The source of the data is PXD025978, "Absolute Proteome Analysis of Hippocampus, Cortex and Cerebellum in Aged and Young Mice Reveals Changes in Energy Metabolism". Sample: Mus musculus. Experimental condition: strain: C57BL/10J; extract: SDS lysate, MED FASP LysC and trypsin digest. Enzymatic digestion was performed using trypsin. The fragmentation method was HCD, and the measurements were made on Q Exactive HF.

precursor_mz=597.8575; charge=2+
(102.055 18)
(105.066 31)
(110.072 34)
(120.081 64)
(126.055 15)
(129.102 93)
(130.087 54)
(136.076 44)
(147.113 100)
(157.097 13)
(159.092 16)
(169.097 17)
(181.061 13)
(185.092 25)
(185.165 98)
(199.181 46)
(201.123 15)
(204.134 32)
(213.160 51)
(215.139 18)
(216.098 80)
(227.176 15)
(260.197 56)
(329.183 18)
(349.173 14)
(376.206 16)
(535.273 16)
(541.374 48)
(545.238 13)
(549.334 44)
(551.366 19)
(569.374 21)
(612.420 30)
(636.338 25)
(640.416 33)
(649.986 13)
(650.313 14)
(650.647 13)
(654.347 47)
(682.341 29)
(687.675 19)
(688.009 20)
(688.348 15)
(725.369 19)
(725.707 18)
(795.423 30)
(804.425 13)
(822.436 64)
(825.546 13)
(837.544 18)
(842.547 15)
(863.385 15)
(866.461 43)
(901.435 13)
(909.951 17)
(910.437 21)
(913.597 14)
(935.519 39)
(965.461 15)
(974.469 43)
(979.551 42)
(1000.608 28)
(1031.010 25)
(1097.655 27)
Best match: PPSATSIPAILK, 90%
Modifications: none; Chemical formula: C55H95N13O16; Mass error: -1.3 ppm; Cleavages seen: 7 of 11; Measured neutral mass: 1193.700 Da
Fragment annotation: 129.102: y1-H2O | 130.087: y1-NH3 | 147.113: y1 | 260.197: y2 | 541.374: y5 | 549.334: y11++ | 636.338: b7-H2O | 654.347: b7 | 804.425: b9-H2O | 822.436: b9 | 842.547: y8 | 935.519: b10 | 1000.608: y10 | 1097.655: y11